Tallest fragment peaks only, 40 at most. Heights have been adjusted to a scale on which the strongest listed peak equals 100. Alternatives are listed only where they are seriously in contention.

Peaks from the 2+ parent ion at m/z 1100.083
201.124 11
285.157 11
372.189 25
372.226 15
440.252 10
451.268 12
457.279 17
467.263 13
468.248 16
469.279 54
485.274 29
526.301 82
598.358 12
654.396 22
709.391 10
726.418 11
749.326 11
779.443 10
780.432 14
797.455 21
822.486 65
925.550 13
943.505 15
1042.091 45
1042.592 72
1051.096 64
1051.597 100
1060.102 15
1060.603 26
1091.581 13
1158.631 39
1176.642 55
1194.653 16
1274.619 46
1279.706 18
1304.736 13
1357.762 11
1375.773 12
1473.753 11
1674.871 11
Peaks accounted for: {"y3 +PQK": 372.226, "y4 +P": 469.279, "y5 +G": 526.301, "y6 +K": 654.396, "y8 +PA": 822.486, "y12": 1274.619, "y14 +AK": 1473.753, "b2 +SL": 201.124, "b4 +GN": 372.189, "b5 +I": 485.274, "b6 +L": 598.358, "b7 +Q": 726.418, "b8 +A": 797.455, "b9 +K": 925.550, "y4-H2O": 451.268, "y12-H3PO4": 1176.642, "y13-H3PO4": 1304.736, "y14-H3PO4": 1375.773, "b5-H2O": 467.263, "b5-NH3": 468.248, "b7-NH3": 709.391, "b8-H2O": 779.443, "b8-NH3": 780.432, "b13-H3PO4": 1279.706, "a5": 457.279, "precursor-H3PO4^2": 1051.096, "precursor-NH3^2": 1091.581, "int(LGN)": 285.157, "precursor-H3PO4^2 iso1": 1051.597}
Assignment: SLGNILQAKPTSS(ph)PAKGPPQK (85%); alternatively SLGNILQAKPTS(ph)SPAKGPPQK (10%)
Mods: phosphorylation on S13
Chemical formula: C93H160N27O32P
Intensity explained: 75%
Neutral mass: 2198.151 Da

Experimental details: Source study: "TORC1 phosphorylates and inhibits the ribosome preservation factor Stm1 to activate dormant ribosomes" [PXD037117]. Species in the dataset: Saccharomyces cerevisiae and Homo sapiens. The peptides were measured on Orbitrap Fusion Lumos.